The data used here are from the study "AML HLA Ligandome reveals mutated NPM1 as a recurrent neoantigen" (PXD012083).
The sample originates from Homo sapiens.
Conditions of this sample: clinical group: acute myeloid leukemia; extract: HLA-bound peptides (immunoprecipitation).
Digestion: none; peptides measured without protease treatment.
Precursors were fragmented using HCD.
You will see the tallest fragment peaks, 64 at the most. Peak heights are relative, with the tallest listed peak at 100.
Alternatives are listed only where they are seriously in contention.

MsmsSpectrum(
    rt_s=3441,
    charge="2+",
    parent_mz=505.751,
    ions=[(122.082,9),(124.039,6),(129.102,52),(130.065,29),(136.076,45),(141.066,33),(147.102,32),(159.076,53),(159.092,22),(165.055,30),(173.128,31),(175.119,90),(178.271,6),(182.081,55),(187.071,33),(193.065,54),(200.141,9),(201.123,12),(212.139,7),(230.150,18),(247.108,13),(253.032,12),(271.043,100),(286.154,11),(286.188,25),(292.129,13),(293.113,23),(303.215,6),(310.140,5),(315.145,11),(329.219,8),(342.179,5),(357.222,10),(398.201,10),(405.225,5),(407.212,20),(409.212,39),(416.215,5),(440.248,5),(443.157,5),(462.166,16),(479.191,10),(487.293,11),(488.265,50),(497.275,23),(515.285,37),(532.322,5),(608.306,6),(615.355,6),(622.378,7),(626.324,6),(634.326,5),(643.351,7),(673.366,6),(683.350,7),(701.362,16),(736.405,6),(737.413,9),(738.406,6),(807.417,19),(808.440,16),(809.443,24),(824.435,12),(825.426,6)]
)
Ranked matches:
* GETKVWQY 95%
Modified residues: none; Molecular formula: C47H67N11O14; Theoretical neutral mass: 1009.4869 Da; Share of listed intensity explained: 31%; Bonds covered: 5 of 7; Protein match: Nucleolar GTP-binding protein 2 (GNL2, Q13823); Neutral mass: 1009.487 Da; Order taken from the database: G1-E2, T3-K4
Fragment annotation:
136.076: immonium Y
159.076: a2
159.092: immonium W
182.081: y1
187.071: b2
292.129: y2-H2O
293.113: y2-NH3
310.140: y2
329.219: TKV internal
342.179: b6-H2O++
398.201: b4-H2O
416.215: b4
479.191: y3-NH3
497.275: b5-H2O
515.285: b5
673.366: a6
683.350: b6-H2O
701.362: b6
824.435: y6